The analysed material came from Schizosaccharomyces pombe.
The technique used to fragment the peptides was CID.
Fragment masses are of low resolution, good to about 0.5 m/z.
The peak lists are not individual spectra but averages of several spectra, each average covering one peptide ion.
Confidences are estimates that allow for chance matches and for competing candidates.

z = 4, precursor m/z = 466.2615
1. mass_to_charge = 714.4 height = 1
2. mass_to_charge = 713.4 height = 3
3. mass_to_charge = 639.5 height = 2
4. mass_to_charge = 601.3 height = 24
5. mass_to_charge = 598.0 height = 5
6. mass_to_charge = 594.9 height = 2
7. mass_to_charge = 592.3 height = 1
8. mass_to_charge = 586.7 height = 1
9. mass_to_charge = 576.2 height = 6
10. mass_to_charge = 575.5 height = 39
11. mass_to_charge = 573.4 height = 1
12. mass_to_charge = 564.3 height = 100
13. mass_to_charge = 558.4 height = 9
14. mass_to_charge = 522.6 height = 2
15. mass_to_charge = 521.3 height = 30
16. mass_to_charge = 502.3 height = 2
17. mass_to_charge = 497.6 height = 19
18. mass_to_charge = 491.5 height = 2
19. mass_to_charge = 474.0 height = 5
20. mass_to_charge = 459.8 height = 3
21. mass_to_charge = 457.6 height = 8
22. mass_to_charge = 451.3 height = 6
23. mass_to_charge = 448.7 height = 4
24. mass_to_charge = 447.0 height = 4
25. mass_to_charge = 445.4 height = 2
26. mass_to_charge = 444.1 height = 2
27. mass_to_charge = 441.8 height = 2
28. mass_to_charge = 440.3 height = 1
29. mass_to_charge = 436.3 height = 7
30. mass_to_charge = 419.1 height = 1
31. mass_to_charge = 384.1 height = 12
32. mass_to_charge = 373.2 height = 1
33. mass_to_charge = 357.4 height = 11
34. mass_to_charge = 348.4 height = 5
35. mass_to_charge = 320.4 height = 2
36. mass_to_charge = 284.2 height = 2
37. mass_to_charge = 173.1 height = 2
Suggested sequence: ATEAALRPAVGSVHDLVR
Conf.: near certain, 99%
Modifications: none; Chemical formula: C80H136N26O25; Matched intensity: 68%; Backbone bonds with an ion: 7 of 17; Protein match: Aspartokinase (hom3, O60163); Species: Schizosaccharomyces pombe; Order not shown by the fragments: A1-T2, L6-R7, P8-V13, D15-R18
Peak identities:
173.1,b2
320.4,y5++
357.4,b7++
384.1,y11+++
444.1,b5
497.6,y14+++
502.3,y4
521.3,y15+++
564.3,y16+++
575.5,y11++
713.4,b7
714.4,b7 isotope